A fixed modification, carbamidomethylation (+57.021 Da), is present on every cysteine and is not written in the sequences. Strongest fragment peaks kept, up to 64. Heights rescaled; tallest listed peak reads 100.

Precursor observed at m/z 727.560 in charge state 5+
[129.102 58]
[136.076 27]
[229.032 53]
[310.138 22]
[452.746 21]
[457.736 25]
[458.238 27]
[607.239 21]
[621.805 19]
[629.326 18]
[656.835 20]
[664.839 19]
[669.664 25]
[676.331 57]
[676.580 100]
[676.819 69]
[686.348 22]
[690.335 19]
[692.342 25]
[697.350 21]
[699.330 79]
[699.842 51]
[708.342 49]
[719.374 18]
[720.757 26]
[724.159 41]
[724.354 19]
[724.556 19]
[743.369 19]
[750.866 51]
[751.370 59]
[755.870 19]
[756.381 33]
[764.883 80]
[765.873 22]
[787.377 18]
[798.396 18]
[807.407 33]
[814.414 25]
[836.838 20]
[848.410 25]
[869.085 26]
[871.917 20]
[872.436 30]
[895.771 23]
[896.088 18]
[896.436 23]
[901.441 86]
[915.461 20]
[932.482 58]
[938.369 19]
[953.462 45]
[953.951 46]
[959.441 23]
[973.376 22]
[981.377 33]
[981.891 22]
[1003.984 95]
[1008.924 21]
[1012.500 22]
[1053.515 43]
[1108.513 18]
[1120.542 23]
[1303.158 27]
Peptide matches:
1. KGGSGGKTTGTPPDSSLVTYELHSRPEQDKFSQAA [0.90]
Molecular formula: C155H245N45O56
Calculated mass: 3632.7707 Da
Backbone bonds with an ion: 11 of 34
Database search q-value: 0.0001
Taxon: Homo sapiens
Fragment assignments:
| m/z | ion |
|---|---|
| 1120.542 | y10 |
| 750.866 | y13++ |
| 807.407 | y14++ |
| 871.917 | y15++ |
| 953.462 | y16++ |
| 1003.984 | y17++ |
| 669.664 | y17+++ |
| 1053.515 | y18++ |
| 798.396 | y21+++ |
| 869.085 | y23+++ |
| 901.441 | y24+++ |
| 932.482 | b11 |
| 708.342 | b16++ |
| 764.883 | b17++ |
| 814.414 | b18++ |
| 915.461 | b11-NH3 |
| 457.736 | b11-H2O++ |
| 1012.500 | b12-NH3 |
| 699.330 | b16-H2O++ |
| 755.870 | b17-H2O++ |
| 756.381 | b17-NH3++ |
| 724.159 | parent-NH3^5 |
| 310.138 | internal-PPD |
| 136.076 | Y immonium |
| 458.238 | b11-H2O++ isotope |
| 724.354 | parent-NH3^5 isotope |
| 724.556 | parent-NH3^5 2nd isotope |
| 751.370 | y13++ isotope |

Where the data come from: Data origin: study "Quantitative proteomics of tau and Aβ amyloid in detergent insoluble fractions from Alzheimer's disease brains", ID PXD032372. The sample comes from Homo sapiens. Enzyme: Lys-N. Precursors were fragmented using HCD; instrument: Orbitrap Eclipse.